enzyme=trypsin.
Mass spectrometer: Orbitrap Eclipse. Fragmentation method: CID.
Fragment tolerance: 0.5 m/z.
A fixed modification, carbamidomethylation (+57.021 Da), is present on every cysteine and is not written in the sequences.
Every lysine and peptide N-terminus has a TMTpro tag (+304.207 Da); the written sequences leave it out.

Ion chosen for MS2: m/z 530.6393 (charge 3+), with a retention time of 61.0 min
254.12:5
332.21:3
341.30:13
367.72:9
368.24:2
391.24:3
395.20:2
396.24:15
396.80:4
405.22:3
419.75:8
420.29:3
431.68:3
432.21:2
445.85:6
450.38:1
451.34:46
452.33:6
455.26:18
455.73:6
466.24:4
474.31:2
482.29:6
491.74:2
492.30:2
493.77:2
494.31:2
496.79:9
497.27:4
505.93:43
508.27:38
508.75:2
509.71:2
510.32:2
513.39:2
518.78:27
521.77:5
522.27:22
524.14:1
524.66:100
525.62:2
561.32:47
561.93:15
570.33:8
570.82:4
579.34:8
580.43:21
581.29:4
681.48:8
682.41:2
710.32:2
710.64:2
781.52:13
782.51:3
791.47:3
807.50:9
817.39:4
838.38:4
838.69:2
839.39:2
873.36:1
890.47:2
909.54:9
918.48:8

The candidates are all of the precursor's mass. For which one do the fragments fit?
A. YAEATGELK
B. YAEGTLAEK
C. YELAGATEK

C fits best. Tally of matched b and y ions: 2 for A, 3 for B and 11 for C.

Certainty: confident, 99%
Fragment ions: y3++ = 341.30, y4-H2O++ = 367.72, b4++ = 391.24, y5-H2O++ = 396.24, y5++ = 405.22, b5++ = 419.75, y1 = 451.34, y1 M+1 = 452.33, b6++ = 455.26, b7-H2O++ = 496.79, b7++ = 505.93, precursor-H2O+++ = 524.66, b8-H2O++ = 561.32, y8++ = 561.93, b8++ = 570.33, b2-H2O = 579.34, y2 = 580.43, y2 M+1 = 581.29, y3 = 681.48, b4 = 781.52, b4 M+1 = 782.51, y5-H2O = 791.47, b6 = 909.54